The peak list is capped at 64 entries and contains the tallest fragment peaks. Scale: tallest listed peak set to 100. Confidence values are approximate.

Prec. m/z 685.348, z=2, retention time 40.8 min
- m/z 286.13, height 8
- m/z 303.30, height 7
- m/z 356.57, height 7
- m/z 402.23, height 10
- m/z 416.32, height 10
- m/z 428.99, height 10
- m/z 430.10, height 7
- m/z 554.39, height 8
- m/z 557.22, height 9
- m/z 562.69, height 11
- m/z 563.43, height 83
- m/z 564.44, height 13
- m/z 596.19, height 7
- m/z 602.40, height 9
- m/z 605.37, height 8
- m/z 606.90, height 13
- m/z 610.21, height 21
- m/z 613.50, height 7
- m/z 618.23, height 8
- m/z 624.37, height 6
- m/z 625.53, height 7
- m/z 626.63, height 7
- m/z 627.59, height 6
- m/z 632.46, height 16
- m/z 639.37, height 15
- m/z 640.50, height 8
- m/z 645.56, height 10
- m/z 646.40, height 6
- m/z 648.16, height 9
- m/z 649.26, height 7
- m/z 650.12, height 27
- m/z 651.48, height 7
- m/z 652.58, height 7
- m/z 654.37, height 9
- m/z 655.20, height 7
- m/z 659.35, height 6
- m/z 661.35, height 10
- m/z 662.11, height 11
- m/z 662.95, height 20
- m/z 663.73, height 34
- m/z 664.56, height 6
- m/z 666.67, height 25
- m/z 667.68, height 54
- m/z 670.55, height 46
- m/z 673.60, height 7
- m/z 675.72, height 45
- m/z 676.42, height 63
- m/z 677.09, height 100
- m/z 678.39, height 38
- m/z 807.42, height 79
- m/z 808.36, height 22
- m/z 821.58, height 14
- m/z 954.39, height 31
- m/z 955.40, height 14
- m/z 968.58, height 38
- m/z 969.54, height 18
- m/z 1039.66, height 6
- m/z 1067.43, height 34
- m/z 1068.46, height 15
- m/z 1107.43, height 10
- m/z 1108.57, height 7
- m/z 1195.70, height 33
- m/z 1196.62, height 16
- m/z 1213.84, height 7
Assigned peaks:
303.30  y2
416.32  y3
563.43  y4
821.58  y6
968.58  y7
613.50  y9++
402.23  b3
678.39  b5
807.42  b6
954.39  b7
1195.70  b9
286.13  y2-NH3
661.35  b5-NH3
1039.66  a8
676.42  precursor-H2O++
564.44  y4 M+1
808.36  b6 M+1
955.40  b7 M+1
969.54  y7 M+1
1196.62  b9 M+1
Leading candidate: [+57.0215]-STRFEEFLQR [likely]

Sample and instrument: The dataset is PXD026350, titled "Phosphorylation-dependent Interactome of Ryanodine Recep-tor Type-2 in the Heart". Sampled organism(s): Mus musculus. Conditions of this sample: material: heart ventricle lysate; treatment: anti-RyR2 antibody. Peptides were generated by digestion with trypsin. Spectra were acquired by CID fragmentation; the instrument was LTQ Orbitrap Discovery. Fragment tolerance: 0.5 m/z.